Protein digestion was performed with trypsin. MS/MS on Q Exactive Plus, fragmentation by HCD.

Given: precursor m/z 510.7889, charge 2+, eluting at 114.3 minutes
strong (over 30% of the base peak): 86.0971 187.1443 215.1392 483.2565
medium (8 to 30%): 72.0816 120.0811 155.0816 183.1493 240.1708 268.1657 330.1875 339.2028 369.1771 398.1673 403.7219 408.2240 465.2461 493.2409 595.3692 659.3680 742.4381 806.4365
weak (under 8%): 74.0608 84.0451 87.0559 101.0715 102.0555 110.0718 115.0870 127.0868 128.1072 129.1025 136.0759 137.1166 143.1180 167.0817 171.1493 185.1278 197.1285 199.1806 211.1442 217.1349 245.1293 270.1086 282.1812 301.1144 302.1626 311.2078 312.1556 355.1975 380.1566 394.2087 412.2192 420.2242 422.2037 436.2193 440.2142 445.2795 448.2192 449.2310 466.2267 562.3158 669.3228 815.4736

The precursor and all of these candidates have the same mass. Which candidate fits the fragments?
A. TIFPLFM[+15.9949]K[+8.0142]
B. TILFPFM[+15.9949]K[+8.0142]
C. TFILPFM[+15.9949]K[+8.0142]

Answer: A
The number of matched b and y ions is 8 for A, 5 for B and 4 for C.

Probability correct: 99%
Peaks accounted for: a1 at 74.0608, imm. L/I at 86.0971, imm. F at 120.0811, y1-H2O at 137.1166, int. PL-CO at 183.1493, a2 at 187.1443, b2-H2O at 197.1285, int. PL at 211.1442, b2 at 215.1392, int. FP-CO at 217.1349, int. FP at 245.1293, y2 at 302.1626, y5^2 at 330.1875, y6^2 at 403.7219, y3 at 449.2310, y4 at 562.3158, y5-CH4SO at 595.3692, y5 at 659.3680, y6-CH4SO at 742.4381, y6 at 806.4365